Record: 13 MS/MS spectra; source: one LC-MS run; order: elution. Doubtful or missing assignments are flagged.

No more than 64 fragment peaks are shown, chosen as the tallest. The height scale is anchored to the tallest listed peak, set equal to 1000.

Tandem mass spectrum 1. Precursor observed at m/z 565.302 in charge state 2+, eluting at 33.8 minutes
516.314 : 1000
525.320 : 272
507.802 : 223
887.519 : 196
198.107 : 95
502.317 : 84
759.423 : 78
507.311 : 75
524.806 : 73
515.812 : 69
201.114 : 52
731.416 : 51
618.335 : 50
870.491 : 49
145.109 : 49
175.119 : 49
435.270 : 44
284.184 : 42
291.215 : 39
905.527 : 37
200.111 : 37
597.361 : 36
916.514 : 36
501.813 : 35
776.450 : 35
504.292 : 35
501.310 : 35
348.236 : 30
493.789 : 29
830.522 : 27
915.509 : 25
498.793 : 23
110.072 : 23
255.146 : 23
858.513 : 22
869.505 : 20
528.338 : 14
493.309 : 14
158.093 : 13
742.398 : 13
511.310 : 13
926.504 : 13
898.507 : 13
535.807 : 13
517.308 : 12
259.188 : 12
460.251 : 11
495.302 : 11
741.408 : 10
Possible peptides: {"[+144.1021]-RINS[+79.9663]SGK[+144.1021]": 0.98}
Mods: an iTRAQ 4-plex tag on the N-terminus, phosphorylation on S4 and an iTRAQ 4-plex tag on K7 | Calculated mass: 1128.5896 Da | Intensity explained: 42% | Source protein: Mesoderm induction early response protein 1 (Mier1, Q5UAK0)
Fragment matches: tag ion 145.11 | y1 291.22 | y2 348.24 | y3 435.27 | y4-H3PO4 504.29 | b3-NH3 511.31 | p-H3PO4(2+) 516.31 | b3 528.34 | b4-H3PO4 597.36 | y5-H3PO4 618.34 | y6-H3PO4 731.42 | b6-H3PO4 741.41

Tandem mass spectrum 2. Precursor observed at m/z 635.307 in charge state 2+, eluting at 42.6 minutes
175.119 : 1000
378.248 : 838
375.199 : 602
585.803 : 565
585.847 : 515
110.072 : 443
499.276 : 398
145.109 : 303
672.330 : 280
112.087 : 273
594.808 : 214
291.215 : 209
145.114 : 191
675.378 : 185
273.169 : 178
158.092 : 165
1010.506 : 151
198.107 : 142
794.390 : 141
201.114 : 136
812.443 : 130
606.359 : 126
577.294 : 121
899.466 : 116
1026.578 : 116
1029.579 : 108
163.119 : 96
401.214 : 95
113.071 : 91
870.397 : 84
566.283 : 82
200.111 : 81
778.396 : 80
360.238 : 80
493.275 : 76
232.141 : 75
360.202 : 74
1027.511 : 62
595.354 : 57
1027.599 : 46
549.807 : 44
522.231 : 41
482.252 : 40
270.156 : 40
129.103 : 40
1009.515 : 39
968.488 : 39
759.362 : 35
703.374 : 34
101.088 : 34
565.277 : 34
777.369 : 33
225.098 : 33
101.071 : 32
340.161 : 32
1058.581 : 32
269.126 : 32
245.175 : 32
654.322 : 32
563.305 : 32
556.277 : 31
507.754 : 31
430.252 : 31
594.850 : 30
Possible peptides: {"[+144.1021]-QSHS[+79.9663]LDSK[+144.1021]": 0.99}
Mods: an iTRAQ 4-plex tag on the N-terminus, phosphorylation on S4 and an iTRAQ 4-plex tag on K8 | Calculated mass: 1268.6006 Da | Intensity explained: 32% | Source protein: Rho GTPase-activating protein 31 (Arhgap31, A6X8Z5)
Fragment matches: immonium Q 101.07 | immonium H 110.07 | tag ion 145.11 | a1 245.18 | b1 273.17 | y1 291.22 | b2 360.20 | y2-H2O 360.24 | y2 378.25 | y3 493.28 | b4-H3PO4 566.28 | y4 606.36 | y5-H3PO4 675.38 | b6-H3PO4 794.39 | y6-H3PO4 812.44 | y7-H3PO4 899.47

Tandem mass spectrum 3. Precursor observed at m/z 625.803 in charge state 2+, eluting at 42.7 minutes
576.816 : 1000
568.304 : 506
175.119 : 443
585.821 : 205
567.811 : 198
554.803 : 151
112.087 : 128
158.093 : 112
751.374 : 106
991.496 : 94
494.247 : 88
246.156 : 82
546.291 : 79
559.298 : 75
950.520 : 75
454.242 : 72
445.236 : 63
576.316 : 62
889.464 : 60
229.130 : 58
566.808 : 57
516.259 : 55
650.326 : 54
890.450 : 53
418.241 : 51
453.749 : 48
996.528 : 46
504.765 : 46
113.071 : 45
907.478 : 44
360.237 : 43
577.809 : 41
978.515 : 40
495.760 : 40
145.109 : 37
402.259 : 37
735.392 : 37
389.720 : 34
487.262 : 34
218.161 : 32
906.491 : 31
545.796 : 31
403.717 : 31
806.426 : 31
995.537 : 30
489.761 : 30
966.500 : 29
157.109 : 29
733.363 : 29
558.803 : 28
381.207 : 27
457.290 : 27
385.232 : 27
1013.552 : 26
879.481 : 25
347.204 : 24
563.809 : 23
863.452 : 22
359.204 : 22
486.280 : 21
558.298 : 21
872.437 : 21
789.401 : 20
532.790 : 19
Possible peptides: {"[+144.1021]-TRTYS[+79.9663]ATAR": 0.99}
Mods: an iTRAQ 4-plex tag on the N-terminus and phosphorylation on S5 | Calculated mass: 1249.5938 Da | Intensity explained: 50% | Source protein: Cold shock domain-containing protein C2 (Csdc2, Q91YQ3)
Fragment matches: immonium R-NH3 112.09 | tag ion 145.11 | y1-H2O 157.11 | y1-NH3 158.09 | y1 175.12 | a1 218.16 | y2-NH3 229.13 | b1 246.16 | y3 347.20 | b2-NH3 385.23 | b2 402.26 | b6-H3PO4(2+) 403.72 | y4 418.24 | b7-H3PO4(2+) 454.24 | b3-NH3 486.28 | y5-H3PO4 487.26 | b8-H3PO4(2+) 489.76 | p-H3PO4(2+) 576.82 | y6-H3PO4 650.33 | b5-H3PO4 735.39 | y7-H3PO4 751.37 | b6-H3PO4 806.43 | b7-H3PO4 907.48 | b8-H3PO4 978.52

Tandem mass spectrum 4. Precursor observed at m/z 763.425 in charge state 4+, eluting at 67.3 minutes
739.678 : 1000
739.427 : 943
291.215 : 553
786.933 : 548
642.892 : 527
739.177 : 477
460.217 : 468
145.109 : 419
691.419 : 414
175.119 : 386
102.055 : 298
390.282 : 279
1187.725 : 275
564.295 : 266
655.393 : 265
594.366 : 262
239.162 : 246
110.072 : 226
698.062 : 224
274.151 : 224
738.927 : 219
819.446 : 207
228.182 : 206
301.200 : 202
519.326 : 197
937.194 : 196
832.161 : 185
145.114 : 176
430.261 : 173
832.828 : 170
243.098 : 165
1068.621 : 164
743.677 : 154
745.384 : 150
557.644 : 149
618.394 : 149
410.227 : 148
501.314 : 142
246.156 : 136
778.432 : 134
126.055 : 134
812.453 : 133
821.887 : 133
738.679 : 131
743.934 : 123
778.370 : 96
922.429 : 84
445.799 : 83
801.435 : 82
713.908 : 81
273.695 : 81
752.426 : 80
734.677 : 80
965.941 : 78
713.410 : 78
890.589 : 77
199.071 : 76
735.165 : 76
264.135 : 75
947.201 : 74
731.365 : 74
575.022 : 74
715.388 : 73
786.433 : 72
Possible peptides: {"[+144.1021]-EADSK[+144.1021]PVSQK[+144.1021]S[+79.9663]PPPAEK[+144.1021]VEVK[+144.1021]": 0.85, "[+144.1021]-EADSK[+144.1021]PVS[+79.9663]QK[+144.1021]SPPPAEK[+144.1021]VEVK[+144.1021]": 0.10}
Mods: an iTRAQ 4-plex tag on the N-terminus, an iTRAQ 4-plex tag on K5, an iTRAQ 4-plex tag on K10, phosphorylation on S11, an iTRAQ 4-plex tag on K17 and an iTRAQ 4-plex tag on K21 | Calculated mass: 3049.6670 Da | Intensity explained: 55% | Source protein: BAG family molecular chaperone regulator 3 (Bag3, Q9JLV1)
Fragment matches, taking the likeliest candidate: immonium E 102.06 | tag ion 145.11 | a1 246.16 | b1 274.15 | y1 291.22 | y2 390.28 | b5(2+) 410.23 | y5(2+) 445.80 | b3 460.22 | y3-H2O 501.31 | y3 519.33 | y8(2+) 594.37 | y4 618.39 | y9(2+) 642.89 | y10(2+) 691.42 | p-H3PO4(4+) 738.93 | p-H3PO4(4+) 13C 739.18 | p-H3PO4(4+) 13C2 739.43 | p-H3PO4(4+) 13C3 739.68 | b5-H2O 801.44 | b5 819.45 | y5 890.59 | y8 1187.73

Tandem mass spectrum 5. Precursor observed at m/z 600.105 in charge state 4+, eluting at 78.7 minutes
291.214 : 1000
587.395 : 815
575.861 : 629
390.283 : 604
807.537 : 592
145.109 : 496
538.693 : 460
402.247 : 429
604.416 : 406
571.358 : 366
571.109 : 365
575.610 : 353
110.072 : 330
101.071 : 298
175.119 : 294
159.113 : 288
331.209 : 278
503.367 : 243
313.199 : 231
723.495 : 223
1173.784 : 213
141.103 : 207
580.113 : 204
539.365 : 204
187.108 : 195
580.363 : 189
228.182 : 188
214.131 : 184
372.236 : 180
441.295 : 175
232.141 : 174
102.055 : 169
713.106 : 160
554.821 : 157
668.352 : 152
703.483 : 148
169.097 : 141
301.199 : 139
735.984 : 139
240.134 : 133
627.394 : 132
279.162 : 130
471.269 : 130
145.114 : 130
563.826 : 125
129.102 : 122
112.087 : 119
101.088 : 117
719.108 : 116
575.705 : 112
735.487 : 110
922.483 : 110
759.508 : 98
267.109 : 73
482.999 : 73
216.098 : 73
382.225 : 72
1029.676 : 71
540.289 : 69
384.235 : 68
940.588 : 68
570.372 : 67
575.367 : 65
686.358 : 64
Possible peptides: {"[+144.1021]-SVAS[+79.9663]SQPAK[+144.1021]PTK[+144.1021]VTLVK[+144.1021]": 0.70, "[+144.1021]-SVASS[+79.9663]QPAK[+144.1021]PTK[+144.1021]VTLVK[+144.1021]": 0.30}
Source protein: Tight junction protein 1 (Tjp1, P39447)
Fragment matches, taking the likeliest candidate: immonium Q 101.07 | internal-PA-CO 141.10 | tag ion 145.11 | internal-PA 169.10 | internal-SQ 216.10 | b1 232.14 | y1 291.21 | b2-H2O 313.20 | b2 331.21 | b3-H2O 384.24 | y2 390.28 | b3 402.25 | internal-PAK[+144.1021] 441.30 | b4-H3PO4 471.27 | y3 503.37 | y11(3+) 538.69 | b9-H3PO4(2+) 563.83 | internal-PTK[+144.1021]V 570.37 | p-H3PO4(4+) 575.61 | p-H3PO4(4+) 13C 575.86 | y8(2+) 587.40 | y4 604.42 | b6-H3PO4 686.36 | y5 703.48 | y9(2+) 723.50 | y11(2+) 807.54 | y8 1173.78

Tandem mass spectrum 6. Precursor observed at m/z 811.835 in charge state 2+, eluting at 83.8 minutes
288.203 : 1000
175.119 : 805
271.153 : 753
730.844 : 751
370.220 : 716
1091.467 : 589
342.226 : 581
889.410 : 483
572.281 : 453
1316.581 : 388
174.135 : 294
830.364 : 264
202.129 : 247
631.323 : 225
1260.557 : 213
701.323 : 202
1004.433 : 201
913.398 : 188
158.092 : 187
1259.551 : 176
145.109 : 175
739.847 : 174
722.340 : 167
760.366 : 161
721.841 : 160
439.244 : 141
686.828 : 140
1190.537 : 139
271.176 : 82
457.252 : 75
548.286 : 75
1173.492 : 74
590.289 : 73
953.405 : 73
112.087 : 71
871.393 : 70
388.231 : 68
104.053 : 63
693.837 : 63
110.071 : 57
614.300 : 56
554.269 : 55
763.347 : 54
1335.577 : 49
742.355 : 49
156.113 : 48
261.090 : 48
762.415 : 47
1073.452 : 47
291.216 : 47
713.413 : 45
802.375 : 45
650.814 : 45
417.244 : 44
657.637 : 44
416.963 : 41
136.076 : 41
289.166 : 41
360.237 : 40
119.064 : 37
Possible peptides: {"[+144.1021]-GSVS[+79.9663]DEEM[+15.9949]MELR": 0.60, "[+144.1021]-GS[+79.9663]VSDEEM[+15.9949]MELR": 0.30}
Source protein: Plastin-2 (Lcp1, Q61233)
Fragment matches, taking the likeliest candidate: immonium M 104.05 | immonium R-NH3 112.09 | tag ion 145.11 | y1-NH3 158.09 | a1 174.14 | y1 175.12 | b1 202.13 | internal-ME 261.09 | b2-H2O 271.15 | y2-NH3 271.18 | y2 288.20 | b2 289.17 | a3 360.24 | b3-H2O 370.22 | b3 388.23 | y3 417.24 | b4-H3PO4 457.25 | y4 548.29 | b5-H3PO4 572.28 | y5-CH4SO 631.32 | b6-H3PO4 701.32 | y6-CH4SO 760.37 | b7-H3PO4 830.36 | y7-CH4SO 889.41 | y7 953.41 | y8-CH4SO 1004.43

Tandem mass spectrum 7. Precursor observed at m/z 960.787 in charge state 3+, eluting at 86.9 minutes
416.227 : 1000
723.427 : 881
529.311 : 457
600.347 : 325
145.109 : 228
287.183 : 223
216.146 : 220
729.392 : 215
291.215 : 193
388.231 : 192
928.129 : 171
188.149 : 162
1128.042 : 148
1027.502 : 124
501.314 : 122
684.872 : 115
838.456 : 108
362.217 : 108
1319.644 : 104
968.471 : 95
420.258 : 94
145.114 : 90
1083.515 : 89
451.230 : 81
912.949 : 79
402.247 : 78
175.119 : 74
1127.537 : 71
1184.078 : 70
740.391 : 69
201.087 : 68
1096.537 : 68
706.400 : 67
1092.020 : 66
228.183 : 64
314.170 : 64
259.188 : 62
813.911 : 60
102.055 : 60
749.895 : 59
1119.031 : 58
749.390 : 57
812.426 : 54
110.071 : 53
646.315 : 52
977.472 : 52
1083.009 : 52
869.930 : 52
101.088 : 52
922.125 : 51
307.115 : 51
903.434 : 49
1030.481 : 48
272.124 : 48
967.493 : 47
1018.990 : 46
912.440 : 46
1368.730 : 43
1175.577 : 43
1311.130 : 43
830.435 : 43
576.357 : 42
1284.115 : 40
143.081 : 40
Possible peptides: {"[+144.1021]-AAELAETQS[+79.9663]EEEK[+144.1021]EEDFREK[+144.1021]": 0.99}
Mods: an iTRAQ 4-plex tag on the N-terminus, phosphorylation on S9, an iTRAQ 4-plex tag on K13 and an iTRAQ 4-plex tag on K20 | Calculated mass: 2879.3439 Da | Intensity explained: 84% | Source protein: WD repeat and HMG-box DNA-binding protein 1 (Wdhd1, P59328)
Fragment matches: immonium E 102.06 | tag ion 145.11 | a1 188.15 | internal-AE 201.09 | b1 216.15 | a2 259.19 | b2 287.18 | y1 291.22 | internal-AEL 314.17 | y4(2+) 362.22 | a3 388.23 | y2-H2O 402.25 | b3 416.23 | y2 420.26 | a4 501.31 | b4 529.31 | y3 576.36 | b5 600.35 | internal-K[+144.1021]EED 646.32 | y8(2+) 684.87 | y4-NH3 706.40 | y4 723.43 | b6 729.39 | y9-H2O(2+) 740.39 | y9(2+) 749.39 | y9(2+) 13C 749.90 | b7-H2O 812.43 | y10(2+) 813.91 | b7 830.44 | y5 838.46 | y11-NH3(2+) 869.93 | y12-H3PO4(2+) 912.95 | p-H3PO4(3+) 928.13 | y6 967.49 | b9-H3PO4 1027.50 | b16-H3PO4(2+) 1030.48 | y15-H3PO4(2+) 1092.02 | y7 1096.54 | y16-H3PO4(2+) 1127.54 | y16-H3PO4(2+) 13C 1128.04 | y17-H3PO4(2+) 1184.08 | y19-H3PO4(2+) 1284.12 | y8 1368.73

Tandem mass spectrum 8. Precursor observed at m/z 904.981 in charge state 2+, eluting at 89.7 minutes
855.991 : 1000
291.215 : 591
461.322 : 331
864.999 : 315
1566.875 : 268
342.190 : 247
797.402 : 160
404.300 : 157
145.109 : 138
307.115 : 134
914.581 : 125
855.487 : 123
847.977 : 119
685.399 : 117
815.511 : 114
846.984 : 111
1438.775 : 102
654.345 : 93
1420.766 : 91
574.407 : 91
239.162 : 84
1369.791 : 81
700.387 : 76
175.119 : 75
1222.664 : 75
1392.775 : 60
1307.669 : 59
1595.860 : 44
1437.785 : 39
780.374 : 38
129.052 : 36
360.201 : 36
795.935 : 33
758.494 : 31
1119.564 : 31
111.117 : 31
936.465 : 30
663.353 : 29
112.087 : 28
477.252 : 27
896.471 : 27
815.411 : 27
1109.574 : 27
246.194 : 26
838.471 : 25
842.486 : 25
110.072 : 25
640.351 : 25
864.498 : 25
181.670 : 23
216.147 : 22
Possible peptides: {"[+144.1021]-AGS[+79.9663]PSRDVGPSLGLK[+144.1021]": 0.99}
Mods: an iTRAQ 4-plex tag on the N-terminus, phosphorylation on S3 and an iTRAQ 4-plex tag on K15 | Calculated mass: 1807.9437 Da | Intensity explained: 61% | Source protein: Partitioning defective 3 homolog (Pard3, Q99NH2)
Fragment matches: immonium R-NH3 112.09 | tag ion 145.11 | b1 216.15 | y1 291.22 | b3-H3PO4 342.19 | y2 404.30 | y3 461.32 | b9-H3PO4(2+) 477.25 | y4 574.41 | b13-H3PO4(2+) 654.35 | y12(2+) 685.40 | y6 758.49 | y14(2+) 797.40 | y7 815.51 | p-H3PO4(2+) 855.99 | p-NH3(2+) 896.47 | y8 914.58 | y12 1369.79 | b14-H3PO4 1420.77

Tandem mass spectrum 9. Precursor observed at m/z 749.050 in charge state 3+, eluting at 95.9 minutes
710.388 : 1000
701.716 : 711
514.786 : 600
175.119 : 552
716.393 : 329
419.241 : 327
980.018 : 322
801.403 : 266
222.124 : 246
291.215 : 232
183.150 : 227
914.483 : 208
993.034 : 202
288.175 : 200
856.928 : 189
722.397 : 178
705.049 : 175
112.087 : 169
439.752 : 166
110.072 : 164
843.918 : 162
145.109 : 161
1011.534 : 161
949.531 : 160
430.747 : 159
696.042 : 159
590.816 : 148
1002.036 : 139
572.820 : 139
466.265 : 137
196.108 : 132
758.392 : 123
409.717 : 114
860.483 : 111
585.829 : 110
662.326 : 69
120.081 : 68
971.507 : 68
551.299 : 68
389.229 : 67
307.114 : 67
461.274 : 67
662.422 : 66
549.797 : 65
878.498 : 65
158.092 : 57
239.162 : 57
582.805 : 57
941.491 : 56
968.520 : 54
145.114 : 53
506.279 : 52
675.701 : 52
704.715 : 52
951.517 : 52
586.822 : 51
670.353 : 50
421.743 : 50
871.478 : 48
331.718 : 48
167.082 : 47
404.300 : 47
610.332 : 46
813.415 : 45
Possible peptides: {"[+144.1021]-K[+144.1021]SWSTATS[+79.9663]PLGGERPFR": 0.95}
Mods: an iTRAQ 4-plex tag on the N-terminus, an iTRAQ 4-plex tag on K1 and phosphorylation on S8 | Calculated mass: 2244.1296 Da | Intensity explained: 41% | Source protein: LIM and calponin homology domains-containing protein 1 (Limch1, Q3UH68)
Fragment matches: immonium R-NH3 112.09 | immonium F 120.08 | tag ion 145.11 | y1-NH3 158.09 | y1 175.12 | y4(2+) 288.18 | b4(2+) 389.23 | y7(2+) 409.72 | y3 419.24 | b5-H2O(2+) 430.75 | b5(2+) 439.75 | y9(2+) 514.79 | internal-PLGGER 610.33 | a3 662.42 | p-H3PO4(3+) 716.39 | b12-H3PO4(2+) 722.40 | y7-NH3 801.40 | b5-H2O 860.48 | b5 878.50 | y8-NH3 914.48 | b6 949.53 | y9-NH3 1011.53

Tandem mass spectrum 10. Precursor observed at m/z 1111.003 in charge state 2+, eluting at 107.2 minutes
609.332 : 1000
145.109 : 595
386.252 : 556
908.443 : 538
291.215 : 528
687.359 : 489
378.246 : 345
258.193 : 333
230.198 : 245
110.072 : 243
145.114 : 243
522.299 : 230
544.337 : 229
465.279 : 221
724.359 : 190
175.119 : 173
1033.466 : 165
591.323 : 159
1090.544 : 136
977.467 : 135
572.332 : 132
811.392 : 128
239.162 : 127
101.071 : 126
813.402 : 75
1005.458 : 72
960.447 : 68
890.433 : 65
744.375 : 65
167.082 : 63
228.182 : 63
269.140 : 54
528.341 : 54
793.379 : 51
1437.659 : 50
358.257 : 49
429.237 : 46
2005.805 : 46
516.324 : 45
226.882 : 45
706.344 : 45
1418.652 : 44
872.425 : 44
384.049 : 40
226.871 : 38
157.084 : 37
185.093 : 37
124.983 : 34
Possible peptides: {"[+144.1021]-LQWDGSSDLS[+79.9663]PSDSGSSK[+144.1021]": 0.99}
Mods: an iTRAQ 4-plex tag on the N-terminus, phosphorylation on S10 and an iTRAQ 4-plex tag on K18 | Calculated mass: 2219.9827 Da | Intensity explained: 82% | Source protein: Ataxin-7-like protein 3 (Atxn7l3, A2AWT3)
Fragment matches: immonium Q 101.07 | tag ion 145.11 | internal-PS-H2O 167.08 | internal-PS 185.09 | a1 230.20 | b1 258.19 | y1 291.22 | a2 358.26 | y2 378.25 | b2 386.25 | y3 465.28 | y4 522.30 | a3 544.34 | b3 572.33 | y5-H2O 591.32 | y5 609.33 | b4 687.36 | y6-H2O 706.34 | y6 724.36 | b5 744.38 | y7-H2O 793.38 | y7 811.39 | b6-H2O 813.40 | y8-H2O 890.43 | y8 908.44 | y9-H3PO4 977.47 | b8 1033.47 | y10-H3PO4 1090.54

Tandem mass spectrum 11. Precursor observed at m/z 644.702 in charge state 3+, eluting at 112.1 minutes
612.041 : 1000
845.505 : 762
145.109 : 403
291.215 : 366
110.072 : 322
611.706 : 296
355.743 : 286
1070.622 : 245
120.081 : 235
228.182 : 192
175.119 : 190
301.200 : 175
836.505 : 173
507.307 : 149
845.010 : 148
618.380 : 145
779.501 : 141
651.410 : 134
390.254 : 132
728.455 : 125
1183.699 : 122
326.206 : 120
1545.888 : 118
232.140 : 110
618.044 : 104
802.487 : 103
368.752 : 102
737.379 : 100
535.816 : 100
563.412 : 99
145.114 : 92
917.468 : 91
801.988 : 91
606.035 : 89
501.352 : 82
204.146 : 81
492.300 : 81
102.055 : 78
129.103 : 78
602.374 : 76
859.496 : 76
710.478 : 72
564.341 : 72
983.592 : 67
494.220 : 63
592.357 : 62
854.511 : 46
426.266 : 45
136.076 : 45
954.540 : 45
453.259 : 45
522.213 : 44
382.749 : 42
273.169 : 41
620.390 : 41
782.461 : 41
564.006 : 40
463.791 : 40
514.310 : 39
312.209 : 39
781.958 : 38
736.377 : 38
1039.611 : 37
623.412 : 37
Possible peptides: {"[+144.1021]-SFK[+144.1021]LSGFS[+79.9663]FK[+144.1021]K[+144.1021]": 0.99}
Mods: an iTRAQ 4-plex tag on the N-terminus, an iTRAQ 4-plex tag on K3, phosphorylation on S8, an iTRAQ 4-plex tag on K10 and an iTRAQ 4-plex tag on K11 | Calculated mass: 1931.0769 Da | Intensity explained: 50% | Source protein: Myristoylated alanine-rich C-kinase substrate (Marcks, P26645)
Fragment matches: immonium F 120.08 | tag ion 145.11 | a1 204.15 | b1 232.14 | y1 291.22 | b3(2+) 326.21 | y3(2+) 355.74 | b4(2+) 382.75 | y4-H3PO4(2+) 390.25 | b5(2+) 426.27 | y5-H3PO4(2+) 463.79 | y6-H3PO4(2+) 492.30 | y7-H3PO4(2+) 535.82 | y2 563.41 | y8-H3PO4(2+) 592.36 | p-H3PO4(3+) 612.04 | internal-FK[+144.1021]LS 620.39 | a3 623.41 | b3 651.41 | y3 710.48 | y9-H3PO4(2+) 728.46 | y4-H3PO4 779.50 | y10-H3PO4(2+) 801.99 | y10-H3PO4(2+) 13C 802.49 | y6-H3PO4 983.59 | y7-H3PO4 1070.62 | y8-H3PO4 1183.70

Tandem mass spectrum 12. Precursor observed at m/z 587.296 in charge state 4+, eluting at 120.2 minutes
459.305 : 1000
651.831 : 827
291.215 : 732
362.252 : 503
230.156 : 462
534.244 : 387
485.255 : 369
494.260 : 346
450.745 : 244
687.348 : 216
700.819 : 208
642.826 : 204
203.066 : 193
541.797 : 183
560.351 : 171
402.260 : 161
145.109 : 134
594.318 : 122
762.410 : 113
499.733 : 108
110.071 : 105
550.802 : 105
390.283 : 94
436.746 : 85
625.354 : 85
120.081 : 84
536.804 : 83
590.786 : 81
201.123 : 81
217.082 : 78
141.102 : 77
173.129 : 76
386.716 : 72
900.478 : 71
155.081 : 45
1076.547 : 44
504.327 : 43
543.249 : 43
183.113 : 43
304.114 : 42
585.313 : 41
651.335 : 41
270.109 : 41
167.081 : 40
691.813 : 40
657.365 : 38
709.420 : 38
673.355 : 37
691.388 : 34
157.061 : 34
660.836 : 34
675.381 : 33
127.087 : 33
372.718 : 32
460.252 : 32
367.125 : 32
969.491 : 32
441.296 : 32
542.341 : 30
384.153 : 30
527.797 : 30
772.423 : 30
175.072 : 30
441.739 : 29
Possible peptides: {"[+144.1021]-TRPGS[+79.9663]FQSLSDALSDTPAK[+144.1021]": 0.98}
Mods: an iTRAQ 4-plex tag on the N-terminus, phosphorylation on S5 and an iTRAQ 4-plex tag on K19 | Calculated mass: 2345.1508 Da | Intensity explained: 79% | Source protein: Spermatogenesis-defective protein 39 homolog (Vipas39, Q8BGQ1)
Fragment matches: immonium F 120.08 | internal-PG-CO 127.09 | tag ion 145.11 | internal-PG 155.08 | internal-SL-CO 173.13 | internal-SD-CO 175.07 | internal-SL-H2O 183.11 | internal-SL 201.12 | internal-SD 203.07 | internal-DT 217.08 | y3(2+) 230.16 | y1 291.22 | internal-SDT 304.11 | y2 362.25 | b6-H3PO4(2+) 386.72 | b2 402.26 | y3-H2O 441.30 | b7-H3PO4(2+) 450.75 | y3 459.31 | b8-H3PO4(2+) 494.26 | b7(2+) 499.73 | b8-H2O(2+) 534.24 | y4-H2O 542.34 | b8(2+) 543.25 | b9-H3PO4(2+) 550.80 | y4 560.35 | b9-H2O(2+) 590.79 | b10-H3PO4(2+) 594.32 | b5-H3PO4 625.35 | b11-H3PO4(2+) 651.83 | y5-H2O 657.37 | y5 675.38 | b12-H3PO4(2+) 687.35 | b11-H2O(2+) 691.81 | b11(2+) 700.82 | y6 762.41 | b6-H3PO4 772.42 | b7-H3PO4 900.48

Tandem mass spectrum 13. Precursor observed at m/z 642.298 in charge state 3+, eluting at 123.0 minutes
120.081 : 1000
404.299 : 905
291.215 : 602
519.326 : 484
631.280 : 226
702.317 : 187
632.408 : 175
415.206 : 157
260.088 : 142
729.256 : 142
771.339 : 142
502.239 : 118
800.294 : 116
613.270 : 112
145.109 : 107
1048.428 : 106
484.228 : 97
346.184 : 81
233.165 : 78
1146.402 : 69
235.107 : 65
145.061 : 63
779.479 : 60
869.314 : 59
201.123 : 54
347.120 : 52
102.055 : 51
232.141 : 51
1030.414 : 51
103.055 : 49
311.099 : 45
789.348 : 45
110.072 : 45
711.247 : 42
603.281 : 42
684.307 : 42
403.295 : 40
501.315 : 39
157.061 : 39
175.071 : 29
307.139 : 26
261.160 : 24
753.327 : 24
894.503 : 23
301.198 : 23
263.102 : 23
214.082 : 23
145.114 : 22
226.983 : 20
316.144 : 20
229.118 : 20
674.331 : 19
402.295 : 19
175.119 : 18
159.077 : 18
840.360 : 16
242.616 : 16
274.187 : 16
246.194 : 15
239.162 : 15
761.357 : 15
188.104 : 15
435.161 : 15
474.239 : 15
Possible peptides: {"[+144.1021]-SNS[+79.9663]SEASSGDFLDLK[+144.1021]": 0.95}
Mods: an iTRAQ 4-plex tag on the N-terminus, phosphorylation on S3 and an iTRAQ 4-plex tag on K15 | Calculated mass: 1923.8707 Da | Intensity explained: 85% | Source protein: Jupiter microtubule associated homolog 1 (Jpt1, P97825)
Fragment matches: immonium E 102.06 | immonium F 120.08 | internal-SG 145.06 | tag ion 145.11 | internal-SS-H2O 157.06 | internal-AS 159.08 | internal-SS 175.07 | internal-LD-CO 201.12 | internal-LD 229.12 | b1 232.14 | internal-FL-CO 233.17 | internal-DF-CO 235.11 | internal-SGD 260.09 | internal-FL 261.16 | internal-DF 263.10 | y1-NH3 274.19 | y1 291.22 | b2 346.18 | internal-SSGD 347.12 | y2 404.30 | b3-H3PO4 415.21 | y3-H2O 501.32 | b4-H3PO4 502.24 | y3 519.33 | b5-H3PO4 631.28 | y4 632.41 | b6-H3PO4 702.32 | b5-H2O 711.25 | b5 729.26 | y5 779.48 | b7-H3PO4 789.35 | b6 800.29 | b7-H2O 869.31 | y6 894.50 | b10-H3PO4 1048.43 | b10 1146.40

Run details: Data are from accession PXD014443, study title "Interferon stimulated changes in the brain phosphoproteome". The specimen is from Mus musculus. Sample conditions: material: primary astrocytes; extract: singly phosphorylated peptides; fraction: 2. Proteolytic enzyme: trypsin. Run on Q Exactive.